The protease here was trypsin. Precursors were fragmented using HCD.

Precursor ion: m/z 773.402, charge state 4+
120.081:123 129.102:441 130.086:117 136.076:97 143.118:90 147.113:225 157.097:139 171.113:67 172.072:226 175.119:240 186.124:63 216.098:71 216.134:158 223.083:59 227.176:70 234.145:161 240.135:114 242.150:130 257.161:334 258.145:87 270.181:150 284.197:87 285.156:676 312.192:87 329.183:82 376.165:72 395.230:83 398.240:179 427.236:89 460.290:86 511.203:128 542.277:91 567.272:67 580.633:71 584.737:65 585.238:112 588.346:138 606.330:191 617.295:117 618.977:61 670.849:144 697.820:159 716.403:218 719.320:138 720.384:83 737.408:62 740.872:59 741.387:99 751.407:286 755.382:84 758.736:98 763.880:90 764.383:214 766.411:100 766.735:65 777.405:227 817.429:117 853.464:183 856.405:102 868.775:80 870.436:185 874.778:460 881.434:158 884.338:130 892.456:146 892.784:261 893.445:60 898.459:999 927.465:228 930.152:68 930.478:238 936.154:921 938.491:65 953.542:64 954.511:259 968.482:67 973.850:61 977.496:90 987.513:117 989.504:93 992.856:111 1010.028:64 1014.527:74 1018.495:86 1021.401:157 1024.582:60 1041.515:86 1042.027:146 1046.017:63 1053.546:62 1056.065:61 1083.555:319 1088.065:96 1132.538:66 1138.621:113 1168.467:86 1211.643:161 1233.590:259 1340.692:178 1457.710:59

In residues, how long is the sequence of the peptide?
A total of 28 residues.

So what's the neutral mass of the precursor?
Neutral mass = 4 × (m/z − 1.00728) = 3089.579 Da.

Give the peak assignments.
175.119 y1 +R, 460.290 y4 +VVS, 588.346 y5 +Q, 716.403 y6 +Q, 853.464 y7 +H, 427.236 y7++, 954.511 y8 +T, 1083.555 y9 +E, 542.277 y9++, 1211.643 y10 +K, 606.330 y10++, 1340.692 y11 +E, 670.849 y11++, 720.384 y12++ +V, 777.405 y13++ +N, 870.436 y15++ +GE, 927.465 y16++ +N, 1041.515 y18++ +EV, 817.429 y21+++ +RLV, 874.778 y23+++ +GD, 898.459 y24+++ +A, 936.154 y25+++ +L, 973.850 y26+++ +L, 992.856 y27+++ +G, 172.072 b2 +[Carbamyl]-AG, 285.156 b3 +L, 398.240 b4 +L, 1138.621 b11, 968.482 y17-NH3++, 257.161 a3, 143.118 int GL-CO, 171.113 int GL, 227.176 int LL, 240.135 int EK-H2O, 242.150 int LAG, 258.145 int EK, 284.197 int GLL

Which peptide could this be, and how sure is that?
[Carbamyl]-AGLLAGDRLVEVNGENVEKETHQQVVSR, 0.99

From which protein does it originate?
Na(+)/H(+) exchange regulatory cofactor NHE-RF1 (NHERF1, O14745), residues 51 to 78.

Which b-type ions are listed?
b2, b3, b4 and b11.

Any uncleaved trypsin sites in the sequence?
2; cleavage was missed after R8 and K19.